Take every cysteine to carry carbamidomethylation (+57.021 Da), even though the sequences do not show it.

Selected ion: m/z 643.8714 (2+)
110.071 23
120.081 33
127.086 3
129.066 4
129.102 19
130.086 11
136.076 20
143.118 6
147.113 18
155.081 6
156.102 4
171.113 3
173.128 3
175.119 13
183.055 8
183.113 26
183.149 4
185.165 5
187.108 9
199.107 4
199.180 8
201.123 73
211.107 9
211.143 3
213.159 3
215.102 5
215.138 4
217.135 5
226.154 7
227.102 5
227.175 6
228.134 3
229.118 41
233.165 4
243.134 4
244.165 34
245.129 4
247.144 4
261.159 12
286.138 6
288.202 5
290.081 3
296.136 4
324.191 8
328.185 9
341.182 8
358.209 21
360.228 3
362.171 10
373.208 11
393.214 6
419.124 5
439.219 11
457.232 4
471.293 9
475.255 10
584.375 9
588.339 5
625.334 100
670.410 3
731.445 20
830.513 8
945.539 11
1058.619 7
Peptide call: EVLDVFLLNPK, probability 0.99
Modified residues: none | Chemical formula: C61H99N13O17 | Precursor mass error: +0.0 ppm | Explained intensity: 60% | Backbone bonds with an ion: 9 of 10 | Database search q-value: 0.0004 | Observed mass: 1285.728 Da
Marked peaks: 201.123 = a2+; 229.118 = b2+; 244.165 = y2+; 120.081 = immonium F; 358.209 = y3+; 731.445 = y6+; 129.102 = y1-H2O+; 147.113 = y1+; 261.159 = internal FL; 439.219 = b4-H2O+; 130.086 = y1-NH3+; 945.539 = y8+; 362.171 = internal DVF; 475.255 = internal LDVF; 584.375 = y5+; 328.185 = internal VLD; 211.107 = b2-H2O+; 187.108 = internal DV-CO; 471.293 = y4+; 324.191 = b3-H2O+; 341.182 = y3-NH3+; 830.513 = y7+; 199.180 = internal LL-CO; 1058.619 = y9+; 226.154 = y2-H2O+; 227.175 = internal LL; 185.165 = internal VL-CO; 215.102 = internal DV; 247.144 = internal VF; 233.165 = internal FL-CO; 457.232 = b4+; 228.134 = internal LN; 213.159 = internal VL; 360.228 = internal VFL

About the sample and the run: Species listed for the study: Spodoptera frugiperda and Trichoplusia ni. The sample: strain: Sf21; material: cells; extract: tryptic peptides, high pH reversed-phase prefractionated; method: MaxQuant Andromeda peak list, HCD FTMS. The digest was prepared with trypsin. These are deconvoluted peaks, so an ion of higher charge, the precursor included, can appear at its 1+ m/z.